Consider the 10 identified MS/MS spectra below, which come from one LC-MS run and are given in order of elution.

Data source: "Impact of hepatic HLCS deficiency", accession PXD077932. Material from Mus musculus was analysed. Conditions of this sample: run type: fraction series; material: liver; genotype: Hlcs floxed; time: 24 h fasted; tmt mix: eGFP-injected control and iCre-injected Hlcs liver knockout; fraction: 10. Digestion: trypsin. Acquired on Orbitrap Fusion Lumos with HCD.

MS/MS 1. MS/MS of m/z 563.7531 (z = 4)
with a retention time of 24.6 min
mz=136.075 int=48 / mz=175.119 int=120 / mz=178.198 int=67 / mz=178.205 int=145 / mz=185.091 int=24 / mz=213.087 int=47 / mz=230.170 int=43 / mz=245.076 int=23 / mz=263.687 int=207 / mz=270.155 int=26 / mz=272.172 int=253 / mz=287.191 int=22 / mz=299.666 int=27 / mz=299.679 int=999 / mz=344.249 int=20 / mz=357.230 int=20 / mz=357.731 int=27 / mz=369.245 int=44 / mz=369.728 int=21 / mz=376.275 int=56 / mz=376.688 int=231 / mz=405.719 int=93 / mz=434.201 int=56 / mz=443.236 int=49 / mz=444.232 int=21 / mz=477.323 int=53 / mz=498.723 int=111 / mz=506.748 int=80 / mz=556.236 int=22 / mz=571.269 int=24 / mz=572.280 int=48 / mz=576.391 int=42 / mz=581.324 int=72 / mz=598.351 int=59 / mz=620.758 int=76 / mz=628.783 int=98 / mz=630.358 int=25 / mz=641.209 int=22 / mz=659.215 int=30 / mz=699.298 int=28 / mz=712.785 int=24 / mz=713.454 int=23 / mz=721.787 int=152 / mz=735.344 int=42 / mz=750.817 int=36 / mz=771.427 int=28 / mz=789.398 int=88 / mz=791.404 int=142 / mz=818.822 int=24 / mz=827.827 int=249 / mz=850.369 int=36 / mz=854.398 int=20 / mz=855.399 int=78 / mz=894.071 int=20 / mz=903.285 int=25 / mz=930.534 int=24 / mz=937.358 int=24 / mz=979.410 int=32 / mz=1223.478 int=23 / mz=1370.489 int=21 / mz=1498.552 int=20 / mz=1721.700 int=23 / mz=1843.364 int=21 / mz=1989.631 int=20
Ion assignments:
mz,ion
175.119,y1
376.688,y5 2+
434.201,y6 2+
498.723,y7 2+
556.236,y8 2+
620.758,y9 2+
721.787,y11 2+
827.827,y13 2+
598.351,b3
299.679,b3 2+
405.719,b5 2+
506.748,b7 2+
571.269,b8 2+
628.783,b9 2+
750.817,b11 2+
443.236,y3-NH3
572.280,y4-NH3
735.344,y5-NH3
850.369,y6-NH3
979.410,y7-NH3
1223.478,y9-NH3
712.785,y11-H2O 2+
818.822,y13-H2O 2+
581.324,b3-NH3
185.091,internal PD-CO
213.087,internal PD
245.076,internal DE
659.215,internal PDSDED
136.075,imm Y
230.170,tag ion
Best candidate: (+229.16)-RPDPDSDEDEDYERER
Certainty: confident, 99%
Monoisotopic mass: 2250.9828 Da
Intensity explained: 64%
From protein: Splicing factor 45 (Rbm17, Q8JZX4)
Residues: 150-165
Residues the ladder does not order: R1-D3, P4-D5, S6-D7, Y12-E15

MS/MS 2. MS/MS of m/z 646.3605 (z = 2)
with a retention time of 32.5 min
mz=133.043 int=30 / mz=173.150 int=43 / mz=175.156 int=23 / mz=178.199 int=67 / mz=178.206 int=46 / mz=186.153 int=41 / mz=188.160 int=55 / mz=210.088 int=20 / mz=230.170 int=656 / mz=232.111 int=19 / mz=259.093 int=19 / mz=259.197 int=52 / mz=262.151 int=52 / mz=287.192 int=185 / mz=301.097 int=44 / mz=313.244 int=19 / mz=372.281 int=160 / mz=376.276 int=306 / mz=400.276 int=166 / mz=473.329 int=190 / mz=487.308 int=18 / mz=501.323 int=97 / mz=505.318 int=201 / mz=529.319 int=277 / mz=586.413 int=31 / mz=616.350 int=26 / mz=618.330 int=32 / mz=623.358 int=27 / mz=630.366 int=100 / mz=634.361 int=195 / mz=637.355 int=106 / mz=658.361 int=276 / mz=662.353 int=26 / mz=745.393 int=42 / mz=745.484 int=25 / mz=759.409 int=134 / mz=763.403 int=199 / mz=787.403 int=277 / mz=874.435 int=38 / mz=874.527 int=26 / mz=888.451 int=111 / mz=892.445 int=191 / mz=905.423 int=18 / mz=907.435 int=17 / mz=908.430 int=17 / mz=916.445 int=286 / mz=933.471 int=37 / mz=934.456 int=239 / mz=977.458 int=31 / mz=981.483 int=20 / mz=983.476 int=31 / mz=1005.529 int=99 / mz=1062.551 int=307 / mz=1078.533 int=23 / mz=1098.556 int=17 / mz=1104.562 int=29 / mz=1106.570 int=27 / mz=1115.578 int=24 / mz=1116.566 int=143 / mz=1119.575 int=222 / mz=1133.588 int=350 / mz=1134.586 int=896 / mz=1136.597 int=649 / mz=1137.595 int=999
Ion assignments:
mz,ion
376.276,y1
505.318,y2
634.361,y3
763.403,y4
892.445,y5
1005.529,y6
287.192,b1
400.276,b2
529.319,b3
658.361,b4
787.403,b5
916.445,b6
487.308,y2-H2O
616.350,y3-H2O
745.393,y4-H2O
874.435,y5-H2O
259.197,a1
372.281,a2
501.323,a3
630.366,a4
759.409,a5
888.451,a6
637.355,prec-H2O 2+
230.170,tag ion
Best candidate: (+229.16)-GLEEEEK(+229.16)
Certainty: confident, 99%
Monoisotopic mass: 1290.7073 Da
Intensity explained: 46%
From protein: ATP-dependent RNA helicase DHX29 (Dhx29, Q6PGC1)
Residues: 249-255
Residues the ladder does not order: none

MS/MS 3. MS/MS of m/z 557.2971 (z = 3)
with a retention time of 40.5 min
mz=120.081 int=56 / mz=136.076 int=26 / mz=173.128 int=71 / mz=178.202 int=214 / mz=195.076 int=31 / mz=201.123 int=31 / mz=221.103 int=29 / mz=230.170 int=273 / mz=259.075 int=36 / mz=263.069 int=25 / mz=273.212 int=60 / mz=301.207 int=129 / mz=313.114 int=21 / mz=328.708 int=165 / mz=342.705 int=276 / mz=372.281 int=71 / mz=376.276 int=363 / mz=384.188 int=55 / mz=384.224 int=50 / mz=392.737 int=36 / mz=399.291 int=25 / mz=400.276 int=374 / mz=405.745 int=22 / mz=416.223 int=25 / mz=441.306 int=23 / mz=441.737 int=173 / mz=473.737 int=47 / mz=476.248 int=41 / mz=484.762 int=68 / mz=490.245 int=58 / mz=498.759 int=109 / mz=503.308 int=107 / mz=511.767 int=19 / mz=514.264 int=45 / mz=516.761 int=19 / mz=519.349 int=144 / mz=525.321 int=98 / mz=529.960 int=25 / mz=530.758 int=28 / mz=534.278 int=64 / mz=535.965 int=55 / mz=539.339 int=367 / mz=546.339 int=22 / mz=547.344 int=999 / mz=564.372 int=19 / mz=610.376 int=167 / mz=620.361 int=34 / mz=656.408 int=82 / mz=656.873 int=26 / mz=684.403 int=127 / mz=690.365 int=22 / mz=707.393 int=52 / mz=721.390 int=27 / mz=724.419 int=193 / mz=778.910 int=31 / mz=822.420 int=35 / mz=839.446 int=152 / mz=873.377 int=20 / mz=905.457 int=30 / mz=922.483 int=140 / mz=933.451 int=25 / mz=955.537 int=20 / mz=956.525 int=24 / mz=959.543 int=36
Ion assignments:
mz,ion
376.276,y1
539.339,y2
610.376,y3
724.419,y4
839.446,y5
301.207,b1
400.276,b2
547.344,b3
684.403,b4
342.705,b4 2+
416.223,b5 2+
473.737,b6 2+
530.758,b7 2+
707.393,y4-NH3
822.420,y5-NH3
922.483,y6-CH4SO
273.212,a1
372.281,a2
519.349,a3
656.408,a4
535.965,prec-CH4SO 3+
263.069,internal M(+15.99)D
120.081,imm F
136.076,imm Y
230.170,tag ion
Best candidate: (+229.16)-AVFHM(+15.99)DNAYK(+229.16)
Certainty: confident, 99%
Monoisotopic mass: 1668.8700 Da
Intensity explained: 68%
From protein: Xanthine dehydrogenase/oxidase (Xdh, Q00519)
Residues: 884-893
Residues the ladder does not order: none

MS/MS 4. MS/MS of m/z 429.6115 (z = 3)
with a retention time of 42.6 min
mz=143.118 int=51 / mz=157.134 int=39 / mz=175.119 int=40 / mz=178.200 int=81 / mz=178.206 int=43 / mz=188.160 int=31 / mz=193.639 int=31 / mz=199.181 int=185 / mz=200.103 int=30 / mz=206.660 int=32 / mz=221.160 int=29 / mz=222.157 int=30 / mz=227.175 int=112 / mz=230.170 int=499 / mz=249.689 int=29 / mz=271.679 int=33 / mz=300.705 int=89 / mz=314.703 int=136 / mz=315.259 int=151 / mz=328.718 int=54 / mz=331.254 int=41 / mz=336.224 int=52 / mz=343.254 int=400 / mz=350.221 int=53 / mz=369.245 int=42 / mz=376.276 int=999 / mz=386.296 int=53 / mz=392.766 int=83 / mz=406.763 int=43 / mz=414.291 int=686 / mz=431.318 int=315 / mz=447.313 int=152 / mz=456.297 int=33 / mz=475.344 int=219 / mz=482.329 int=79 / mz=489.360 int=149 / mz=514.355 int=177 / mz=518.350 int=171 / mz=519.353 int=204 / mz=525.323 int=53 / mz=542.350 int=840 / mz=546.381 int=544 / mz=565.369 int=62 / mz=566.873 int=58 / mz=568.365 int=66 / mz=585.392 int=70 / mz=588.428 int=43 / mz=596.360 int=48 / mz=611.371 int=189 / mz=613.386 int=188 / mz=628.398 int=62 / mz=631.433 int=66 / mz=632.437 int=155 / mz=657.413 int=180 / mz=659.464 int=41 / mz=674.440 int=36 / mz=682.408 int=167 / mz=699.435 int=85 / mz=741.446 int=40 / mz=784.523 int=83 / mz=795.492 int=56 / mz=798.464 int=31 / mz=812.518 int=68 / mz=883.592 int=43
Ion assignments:
mz,ion
376.276,y1
489.360,y2
546.381,y3
674.440,y4
343.254,b1
414.291,b2
542.350,b3
613.386,b4
741.446,b5
798.464,b6
657.413,y4-NH3
525.323,b3-NH3
596.360,b4-NH3
315.259,a1
386.296,a2
514.355,a3
585.392,a4
200.103,internal AQ
230.170,tag ion
Best candidate: (+229.16)-IAQAQGLK(+229.16)
Certainty: confident, 99%
Monoisotopic mass: 1285.8124 Da
Intensity explained: 58%
From protein: Adenosine 5'-monophosphoramidase HINT2 (Hint2, Q9D0S9)
Residues: 121-128
Residues the ladder does not order: none
Probable co-eluting peptide: (+229.16)-RIEAIVK(+229.16), charge 3, m/z 429.62; its peaks: y2 475.344, y3 588.428, b3 628.398, y4 659.464, b4 699.435, b5 812.518

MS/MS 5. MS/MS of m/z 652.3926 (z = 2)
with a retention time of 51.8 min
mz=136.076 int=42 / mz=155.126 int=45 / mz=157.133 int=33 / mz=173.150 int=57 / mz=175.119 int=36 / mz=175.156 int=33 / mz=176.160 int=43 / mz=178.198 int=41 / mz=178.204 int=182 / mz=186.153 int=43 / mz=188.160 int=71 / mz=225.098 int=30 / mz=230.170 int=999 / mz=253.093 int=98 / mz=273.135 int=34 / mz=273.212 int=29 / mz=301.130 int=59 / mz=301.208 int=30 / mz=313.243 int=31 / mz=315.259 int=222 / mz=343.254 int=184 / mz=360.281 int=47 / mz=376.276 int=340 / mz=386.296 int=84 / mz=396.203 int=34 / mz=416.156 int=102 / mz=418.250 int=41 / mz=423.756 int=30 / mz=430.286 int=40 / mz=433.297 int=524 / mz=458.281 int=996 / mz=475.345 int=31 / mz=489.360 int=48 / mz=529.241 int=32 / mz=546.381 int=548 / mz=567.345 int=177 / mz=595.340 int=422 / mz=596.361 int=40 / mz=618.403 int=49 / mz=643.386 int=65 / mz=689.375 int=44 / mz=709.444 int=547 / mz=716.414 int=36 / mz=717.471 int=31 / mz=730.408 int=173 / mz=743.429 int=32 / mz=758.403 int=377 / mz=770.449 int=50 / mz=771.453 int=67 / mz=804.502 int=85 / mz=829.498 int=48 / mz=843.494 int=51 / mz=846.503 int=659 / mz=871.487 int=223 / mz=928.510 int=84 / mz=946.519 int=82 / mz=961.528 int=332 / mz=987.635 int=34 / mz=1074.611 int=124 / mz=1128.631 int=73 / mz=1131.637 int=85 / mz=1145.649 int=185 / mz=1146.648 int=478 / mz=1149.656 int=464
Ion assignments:
mz,ion
376.276,y1
433.297,y2
546.381,y3
709.444,y4
846.503,y5
423.756,y5 2+
961.528,y6
343.254,b1
458.281,b2
595.340,b3
758.403,b4
871.487,b5
928.510,b6
315.259,a1
430.286,a2
567.345,a3
730.408,a4
843.494,a5
643.386,prec-H2O 2+
225.098,internal DH-CO
253.093,internal DH
273.135,internal HY-CO
301.130,internal HY
416.156,internal DHY
529.241,internal DHYL
136.076,imm Y
230.170,tag ion
Best candidate: (+229.16)-IDHYLGK(+229.16)
Certainty: confident, 99%
Monoisotopic mass: 1302.7702 Da
Intensity explained: 71%
From protein: Glucose-6-phosphate 1-dehydrogenase X (G6pdx, Q00612)
Residues: 199-205
Residues the ladder does not order: none

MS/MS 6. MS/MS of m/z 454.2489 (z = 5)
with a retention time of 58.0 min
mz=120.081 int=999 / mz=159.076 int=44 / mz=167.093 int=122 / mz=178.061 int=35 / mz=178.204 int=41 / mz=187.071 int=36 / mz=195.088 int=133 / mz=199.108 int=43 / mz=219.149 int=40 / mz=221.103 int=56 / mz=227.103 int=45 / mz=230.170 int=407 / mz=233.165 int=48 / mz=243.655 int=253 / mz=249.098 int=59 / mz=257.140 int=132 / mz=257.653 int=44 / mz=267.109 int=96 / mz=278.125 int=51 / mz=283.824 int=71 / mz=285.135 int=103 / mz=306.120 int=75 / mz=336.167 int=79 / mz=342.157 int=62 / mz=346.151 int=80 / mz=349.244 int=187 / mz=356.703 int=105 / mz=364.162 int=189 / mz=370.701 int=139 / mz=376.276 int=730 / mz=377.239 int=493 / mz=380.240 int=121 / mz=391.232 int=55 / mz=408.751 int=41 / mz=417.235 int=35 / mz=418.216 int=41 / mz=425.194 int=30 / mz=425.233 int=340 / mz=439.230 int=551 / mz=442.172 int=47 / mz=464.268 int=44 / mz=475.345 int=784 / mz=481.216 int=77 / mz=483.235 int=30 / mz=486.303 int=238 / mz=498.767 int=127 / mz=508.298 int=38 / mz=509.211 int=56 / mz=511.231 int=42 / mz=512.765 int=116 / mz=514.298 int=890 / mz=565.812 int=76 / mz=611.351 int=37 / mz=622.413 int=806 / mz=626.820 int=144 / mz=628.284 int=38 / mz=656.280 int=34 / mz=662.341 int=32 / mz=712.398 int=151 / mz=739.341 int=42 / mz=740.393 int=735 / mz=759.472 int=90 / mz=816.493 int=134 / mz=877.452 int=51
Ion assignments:
mz,ion
376.276,y1
475.345,y2
622.413,y3
759.472,y4
380.240,y4 2+
816.493,y5
408.751,y5 2+
508.298,y7 2+
565.812,y8 2+
377.239,b1
514.298,b2
257.653,b2 2+
611.351,b3
740.393,b4
370.701,b4 2+
877.452,b5
439.230,b5 2+
512.765,b6 2+
626.820,b8 2+
418.216,b8 3+
662.341,b9 2+
349.244,a1
486.303,a2
712.398,a4
159.076,internal DA-CO
167.093,internal GH-CO
187.071,internal DA
195.088,internal GH
199.108,internal PE-CO
227.103,internal PE
249.098,internal EH-H2O
257.140,internal HF-CO
267.109,internal EH
285.135,internal HF
342.157,internal GHF
346.151,internal HPE-H2O
364.162,internal HPE
511.231,internal PEHF
739.341,internal PEHFLD
120.081,imm F
230.170,tag ion
Best candidate: (+229.16)-FHPEHFLDAQGHFVK(+229.16)
Certainty: confident, 99%
Monoisotopic mass: 2266.2053 Da
Intensity explained: 84%
Residues the ladder does not order: none

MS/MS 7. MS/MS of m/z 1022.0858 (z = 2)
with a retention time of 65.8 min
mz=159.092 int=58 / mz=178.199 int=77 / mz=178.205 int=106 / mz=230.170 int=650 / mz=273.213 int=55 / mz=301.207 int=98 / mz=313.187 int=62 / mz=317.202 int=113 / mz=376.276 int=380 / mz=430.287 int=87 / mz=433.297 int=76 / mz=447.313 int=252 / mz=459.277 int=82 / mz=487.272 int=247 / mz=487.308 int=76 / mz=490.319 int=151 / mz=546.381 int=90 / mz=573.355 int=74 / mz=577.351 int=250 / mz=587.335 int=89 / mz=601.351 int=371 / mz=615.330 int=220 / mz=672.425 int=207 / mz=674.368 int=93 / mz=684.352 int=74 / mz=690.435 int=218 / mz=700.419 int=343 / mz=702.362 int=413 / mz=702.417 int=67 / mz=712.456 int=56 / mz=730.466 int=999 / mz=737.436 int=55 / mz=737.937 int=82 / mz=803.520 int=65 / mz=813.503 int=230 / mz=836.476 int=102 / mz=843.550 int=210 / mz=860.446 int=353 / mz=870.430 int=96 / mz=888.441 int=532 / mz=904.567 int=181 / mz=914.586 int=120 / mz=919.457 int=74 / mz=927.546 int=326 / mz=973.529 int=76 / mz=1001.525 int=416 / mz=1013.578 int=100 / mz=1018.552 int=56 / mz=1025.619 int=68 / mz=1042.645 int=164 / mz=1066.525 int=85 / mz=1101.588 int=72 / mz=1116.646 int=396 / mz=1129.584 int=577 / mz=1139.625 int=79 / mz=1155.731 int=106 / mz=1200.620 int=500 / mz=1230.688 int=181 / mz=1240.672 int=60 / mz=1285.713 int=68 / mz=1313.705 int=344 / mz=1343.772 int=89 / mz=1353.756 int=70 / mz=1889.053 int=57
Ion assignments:
mz,ion
376.276,y1
447.313,y2
546.381,y3
730.466,y5
843.550,y6
914.586,y7
1042.645,y8
1155.731,y9
301.207,b1
487.272,b3
615.330,b4
702.362,b5
888.441,b6
1001.525,b7
1129.584,b8
1200.620,b9
1313.705,b10
430.287,y2-NH3
712.456,y5-H2O
1025.619,y8-NH3
684.352,b5-H2O
870.430,b6-H2O
273.213,a1
459.277,a3
587.335,a4
674.368,a5
860.446,a6
973.529,a7
1101.588,a8
1285.713,a10
1013.578,prec-NH3 2+
313.187,internal IQA
159.092,imm W
230.170,tag ion
Best candidate: (+229.16)-AGEQSWIQALPSVAK(+229.16)
Certainty: confident, 99%
Monoisotopic mass: 2042.1566 Da
Intensity explained: 64%
From protein: D-glutamate cyclase, mitochondrial (Dglucy, Q8BH86)
Residues: 554-568
Residues the ladder does not order: G2-E3, P11-S12

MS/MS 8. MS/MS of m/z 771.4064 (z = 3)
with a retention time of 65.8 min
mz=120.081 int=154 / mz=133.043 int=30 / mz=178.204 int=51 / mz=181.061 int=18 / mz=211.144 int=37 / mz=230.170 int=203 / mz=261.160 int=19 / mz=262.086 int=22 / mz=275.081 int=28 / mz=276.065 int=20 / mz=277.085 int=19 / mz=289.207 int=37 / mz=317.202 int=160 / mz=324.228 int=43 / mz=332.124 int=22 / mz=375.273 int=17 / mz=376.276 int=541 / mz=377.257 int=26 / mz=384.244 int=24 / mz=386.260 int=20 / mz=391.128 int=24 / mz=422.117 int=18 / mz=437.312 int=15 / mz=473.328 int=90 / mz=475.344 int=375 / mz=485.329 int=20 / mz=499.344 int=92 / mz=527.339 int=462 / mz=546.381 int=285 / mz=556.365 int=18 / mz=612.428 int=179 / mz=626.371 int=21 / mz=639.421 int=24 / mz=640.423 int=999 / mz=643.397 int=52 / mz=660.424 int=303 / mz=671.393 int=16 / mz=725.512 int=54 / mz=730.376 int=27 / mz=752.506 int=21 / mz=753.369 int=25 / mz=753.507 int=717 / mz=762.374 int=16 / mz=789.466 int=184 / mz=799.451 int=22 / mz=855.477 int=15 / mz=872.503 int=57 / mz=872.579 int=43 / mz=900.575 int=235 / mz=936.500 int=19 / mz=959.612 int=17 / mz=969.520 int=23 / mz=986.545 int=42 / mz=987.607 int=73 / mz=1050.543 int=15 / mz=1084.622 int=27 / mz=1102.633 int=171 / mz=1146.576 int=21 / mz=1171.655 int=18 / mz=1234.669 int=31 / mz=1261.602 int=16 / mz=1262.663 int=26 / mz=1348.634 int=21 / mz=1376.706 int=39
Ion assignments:
mz,ion
376.276,y1
475.344,y2
546.381,y3
660.424,y4
789.466,y5
936.500,y6
1050.543,y7
317.202,b1
527.339,b3
640.423,b4
753.507,b5
900.575,b6
987.607,b7
1102.633,b8
1262.663,b9
1376.706,b10
643.397,y4-NH3
872.503,y6-CH4SO
986.545,y7-CH4SO
1146.576,y8-CH4SO
1261.602,y9-CH4SO
1348.634,y10-CH4SO
1084.622,b8-H2O
289.207,a1
386.260,a2
499.344,a3
612.428,a4
725.512,a5
872.579,a6
959.612,a7
1234.669,a9
211.144,internal PL
261.160,internal IF
262.086,internal NM(+15.99)
275.081,internal C(+57.02)N
276.065,internal DC(+57.02)
277.085,internal M(+15.99)E
324.228,internal PLI
391.128,internal NM(+15.99)E
422.117,internal C(+57.02)NM(+15.99)
437.312,internal PLII
120.081,imm F
133.043,imm C(cam)
230.170,tag ion
Best candidate: (+229.16)-SPLIIFSDC(+57.02)NM(+15.99)ENAVK(+229.16)
Certainty: confident, 99%
Monoisotopic mass: 2311.1958 Da
Intensity explained: 92%
From protein: 4-trimethylaminobutyraldehyde dehydrogenase (Aldh9a1, Q9JLJ2)
Residues: 259-274
Residues the ladder does not order: P2-L3

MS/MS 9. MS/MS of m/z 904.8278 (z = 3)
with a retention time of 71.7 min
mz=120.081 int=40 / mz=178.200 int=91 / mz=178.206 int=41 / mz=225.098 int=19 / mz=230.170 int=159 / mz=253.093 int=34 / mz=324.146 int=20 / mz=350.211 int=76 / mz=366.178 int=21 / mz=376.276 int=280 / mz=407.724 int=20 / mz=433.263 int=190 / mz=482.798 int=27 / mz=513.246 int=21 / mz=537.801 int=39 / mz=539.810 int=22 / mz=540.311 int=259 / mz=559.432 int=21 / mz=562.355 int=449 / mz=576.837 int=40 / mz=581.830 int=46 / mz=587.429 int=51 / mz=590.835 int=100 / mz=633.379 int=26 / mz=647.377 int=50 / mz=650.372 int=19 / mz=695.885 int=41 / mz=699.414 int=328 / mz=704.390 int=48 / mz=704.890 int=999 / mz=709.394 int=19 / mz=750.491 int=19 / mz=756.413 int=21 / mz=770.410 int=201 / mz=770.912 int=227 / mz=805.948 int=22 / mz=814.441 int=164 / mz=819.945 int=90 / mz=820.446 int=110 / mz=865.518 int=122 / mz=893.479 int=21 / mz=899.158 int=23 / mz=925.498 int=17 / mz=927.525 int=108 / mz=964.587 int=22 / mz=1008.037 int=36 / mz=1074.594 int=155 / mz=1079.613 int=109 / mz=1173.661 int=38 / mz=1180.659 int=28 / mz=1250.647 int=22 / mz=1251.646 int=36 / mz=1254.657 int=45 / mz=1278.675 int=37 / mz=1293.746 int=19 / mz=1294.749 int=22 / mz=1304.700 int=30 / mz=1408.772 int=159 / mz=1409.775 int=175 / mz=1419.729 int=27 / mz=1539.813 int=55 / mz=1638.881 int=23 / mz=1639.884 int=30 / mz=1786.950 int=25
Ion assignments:
mz,ion
376.276,y1
562.355,y2
699.414,y3
350.211,y3 2+
814.441,y4
407.724,y4 2+
927.525,y5
1074.594,y6
537.801,y6 2+
1173.661,y7
1304.700,y8
1419.729,y9
587.429,b1
750.491,b2
865.518,b3
433.263,b3 2+
964.587,b4
482.798,b4 2+
1079.613,b5
540.311,b5 2+
1180.659,b6
590.835,b6 2+
1293.746,b7
647.377,b7 2+
1408.772,b8
704.890,b8 2+
1539.813,b9
770.410,b9 2+
1638.881,b10
819.945,b10 2+
893.479,b11 2+
581.830,b6-H2O 2+
695.885,b8-H2O 2+
559.432,a1
899.158,prec-NH3 3+
225.098,internal DH-CO
253.093,internal DH
324.146,internal HW
366.178,internal LDH
513.246,internal FLDH
120.081,imm F
230.170,tag ion
770.912,b9 2+ M+1
820.446,b10 2+ M+1
1294.749,b7 M+1
1409.775,b8 M+1
1639.884,b10 M+1
Best candidate: (+229.16)-K(+229.16)YDVDTLDMVFLDHWK(+229.16)
Certainty: confident, 99%
Monoisotopic mass: 2711.4601 Da
Intensity explained: 90%
From protein: Catechol O-methyltransferase (Comt, O88587)
Residues: 172-187
Residues the ladder does not order: none

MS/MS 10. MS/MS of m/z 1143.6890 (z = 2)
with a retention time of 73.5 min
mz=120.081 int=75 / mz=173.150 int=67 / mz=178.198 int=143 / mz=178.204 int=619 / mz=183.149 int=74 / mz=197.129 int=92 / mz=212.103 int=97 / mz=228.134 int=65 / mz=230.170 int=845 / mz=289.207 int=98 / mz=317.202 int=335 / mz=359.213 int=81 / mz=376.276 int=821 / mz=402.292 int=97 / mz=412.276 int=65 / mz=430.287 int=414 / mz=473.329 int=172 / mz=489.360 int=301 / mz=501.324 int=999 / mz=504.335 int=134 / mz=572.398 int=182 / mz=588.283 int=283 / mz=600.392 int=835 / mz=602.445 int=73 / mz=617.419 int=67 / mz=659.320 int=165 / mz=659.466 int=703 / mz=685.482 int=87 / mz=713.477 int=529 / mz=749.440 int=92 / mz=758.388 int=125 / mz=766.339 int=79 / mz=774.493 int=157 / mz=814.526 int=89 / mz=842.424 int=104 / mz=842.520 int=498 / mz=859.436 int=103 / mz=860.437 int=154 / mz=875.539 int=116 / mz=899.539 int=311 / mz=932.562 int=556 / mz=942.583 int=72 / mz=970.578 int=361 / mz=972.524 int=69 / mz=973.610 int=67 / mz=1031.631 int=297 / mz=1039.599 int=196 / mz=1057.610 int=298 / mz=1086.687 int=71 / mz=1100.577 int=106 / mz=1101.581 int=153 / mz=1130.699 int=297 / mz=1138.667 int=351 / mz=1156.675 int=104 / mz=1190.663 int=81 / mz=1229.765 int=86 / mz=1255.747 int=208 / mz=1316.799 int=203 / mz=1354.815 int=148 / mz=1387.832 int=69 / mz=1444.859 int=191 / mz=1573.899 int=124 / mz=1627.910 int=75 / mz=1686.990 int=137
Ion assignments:
mz,ion
376.276,y1
489.360,y2
602.445,y3
659.466,y4
774.493,y5
875.539,y6
932.562,y7
1031.631,y8
1130.699,y9
1229.765,y10
1316.799,y11
1387.832,y12
1444.859,y13
1573.899,y14
1686.990,y15
317.202,b1
430.287,b2
501.324,b3
600.392,b4
713.477,b5
842.520,b6
899.539,b7
970.578,b8
1057.610,b9
1156.675,b10
1255.747,b11
1354.815,b12
1627.910,b15
412.276,b2-H2O
1039.599,b9-H2O
1138.667,b10-H2O
289.207,a1
402.292,a2
473.329,a3
572.398,a4
685.482,a5
814.526,a6
942.583,a8
230.170,tag ion
Best candidate: (+229.16)-SLAVLEGASVVVGTDGLIK(+229.16)
Certainty: confident, 99%
Monoisotopic mass: 2285.3612 Da
Intensity explained: 78%
From protein: Probable imidazolonepropionase (Amdhd1, Q9DBA8)
Residues: 33-51
Residues the ladder does not order: none
Probable co-eluting peptide: (+229.16)-ENDAVTIQVLNQLIQK(+229.16), charge 2, m/z 1142.67; its peaks: y2 504.335, b3 588.283, y3 617.419, b4 659.320, b5 758.388, b6 859.436, b7 972.524, b8 1100.577